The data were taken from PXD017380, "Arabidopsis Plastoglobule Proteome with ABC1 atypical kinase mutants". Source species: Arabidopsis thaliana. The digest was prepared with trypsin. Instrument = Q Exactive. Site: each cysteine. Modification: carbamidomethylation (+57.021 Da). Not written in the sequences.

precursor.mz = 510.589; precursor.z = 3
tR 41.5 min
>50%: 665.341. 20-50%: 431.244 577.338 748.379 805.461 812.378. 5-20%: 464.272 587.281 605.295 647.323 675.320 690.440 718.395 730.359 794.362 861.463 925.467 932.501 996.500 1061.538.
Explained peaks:
431.244 y3
587.281 b6-H2O
605.295 b6
647.323 y5-H2O
665.341 y5
748.379 y6-CH4SO
794.362 y6-H2O
812.378 y6
861.463 y7-CH4SO
925.467 y7
932.501 y8-CH4SO
996.500 y8
1061.538 y9-CH4SO
First choice: SGFIEALM(+15.99)SFQQR (prob. 0.90)
Formula: C67H104N18O21S; Theoretical neutral mass: 1528.7344 Da; Matched intensity: 74%; Bond coverage: 5 of 12; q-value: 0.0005; Residues whose order the peaks leave open: S1-E5, S9-F10, Q11-R13